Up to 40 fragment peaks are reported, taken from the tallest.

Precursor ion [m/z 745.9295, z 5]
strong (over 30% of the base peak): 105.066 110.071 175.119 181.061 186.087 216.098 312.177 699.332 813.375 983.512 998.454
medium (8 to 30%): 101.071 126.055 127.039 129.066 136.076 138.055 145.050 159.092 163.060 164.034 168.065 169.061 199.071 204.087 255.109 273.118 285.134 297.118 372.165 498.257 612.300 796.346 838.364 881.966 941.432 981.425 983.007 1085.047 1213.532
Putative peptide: SQGQSFHYGQTGGHSLSSHQGQTDSQGQNSNWHR - very likely, 90%
PTMs: none
Formula: C153H221N55O56
Cleavages seen: 11 of 33
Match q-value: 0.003
Protein's organism: Mus musculus
Specificity: one end was not made by the enzyme
Order not shown by the fragments: S1-Q2, Q4-D24, S25-Q26
Ion assignments: 101.07 is immonium Q | 110.07 is immonium H | 136.08 is immonium Y | 159.09 is immonium W | 175.12 is y1+ | 186.09 is internal-QG | 199.07 is b2-NH3+ | 216.10 is b2+ | 255.11 is b3-H2O+ | 273.12 is b3+ | 285.13 is internal-FH | 312.18 is y2+ | 372.17 is internal-SFH | 498.26 is y3+ | 612.30 is y4+ | 699.33 is y5+ | 796.35 is y6-NH3+ | 813.38 is y6+ | 838.36 is b24+++ | 941.43 is y7+ | 981.43 is y8-NH3+ | 998.45 is y8+

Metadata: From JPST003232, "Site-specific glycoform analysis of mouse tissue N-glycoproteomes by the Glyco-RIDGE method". Taxonomy: Mus musculus. Sample conditions: material: stomach. Enzyme: trypsin. Note that the instrument was LTQ Orbitrap Velos.